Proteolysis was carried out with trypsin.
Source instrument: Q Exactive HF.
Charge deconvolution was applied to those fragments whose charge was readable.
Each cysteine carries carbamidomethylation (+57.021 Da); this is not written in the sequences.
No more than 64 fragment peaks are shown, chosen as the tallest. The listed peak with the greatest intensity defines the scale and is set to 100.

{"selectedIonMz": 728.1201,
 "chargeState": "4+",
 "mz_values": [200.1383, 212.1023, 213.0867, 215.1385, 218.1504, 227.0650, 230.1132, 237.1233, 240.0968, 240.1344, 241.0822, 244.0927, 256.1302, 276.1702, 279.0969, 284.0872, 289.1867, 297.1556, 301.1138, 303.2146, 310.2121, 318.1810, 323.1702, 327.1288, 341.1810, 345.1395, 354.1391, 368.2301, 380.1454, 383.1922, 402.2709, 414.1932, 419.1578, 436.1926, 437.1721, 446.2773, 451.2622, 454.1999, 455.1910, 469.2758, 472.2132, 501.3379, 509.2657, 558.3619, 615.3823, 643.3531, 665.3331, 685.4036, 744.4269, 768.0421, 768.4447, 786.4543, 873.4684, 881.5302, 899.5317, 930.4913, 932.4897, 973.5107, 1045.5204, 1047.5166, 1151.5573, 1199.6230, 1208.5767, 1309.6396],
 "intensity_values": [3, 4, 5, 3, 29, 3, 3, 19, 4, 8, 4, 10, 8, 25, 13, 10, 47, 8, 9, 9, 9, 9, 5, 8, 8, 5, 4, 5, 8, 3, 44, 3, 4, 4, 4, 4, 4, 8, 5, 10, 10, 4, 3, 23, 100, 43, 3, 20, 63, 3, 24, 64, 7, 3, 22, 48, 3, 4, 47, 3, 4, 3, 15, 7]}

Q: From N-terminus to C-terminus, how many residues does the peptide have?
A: 29 residues in total.

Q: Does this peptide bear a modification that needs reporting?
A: Modifications to report: none.

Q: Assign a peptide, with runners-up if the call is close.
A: {"VAFKPAATIGQDQTTATYDGEEGGVLAAK": "very strong"}

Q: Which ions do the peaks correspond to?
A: 218.1504 y2, 289.1867 y3, 402.2709 y4, 501.3379 y5, 558.3619 y6, 615.3823 y7, 744.4269 y8, 873.4684 y9, 930.4913 y10, 1045.5204 y11, 1208.5767 y12, 1309.6396 y13, 318.1810 b3, 446.2773 b4, 685.4036 b7, 786.4543 b8, 899.5317 b9, 200.1383 y2-18, 768.4447 b8-18, 881.5302 b9-18, 212.1023 internal QT-18, 215.1385 internal TI, 230.1132 internal QT, 240.1344 internal PAA, 244.0927 internal QD, 276.1702 internal FK, 279.0969 internal YD, 301.1138 internal GQD, 327.1288 internal DQT-18, 341.1810 internal PAAT, 345.1395 internal DQT, 368.2301 internal KPAA, 380.1454 internal TYD

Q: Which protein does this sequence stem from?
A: Chorismate synthase (BJF96_g3934, A0A2J8CJ60), residues 332 to 360.

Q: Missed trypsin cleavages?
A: Zero.

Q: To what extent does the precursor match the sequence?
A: Taking 728.1186 as the calculated m/z, the error equals +2.0 ppm.

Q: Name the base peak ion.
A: The signal at m/z 615.3823 is annotated y7: the last 7 residues (GGVLAAK), charge 1+.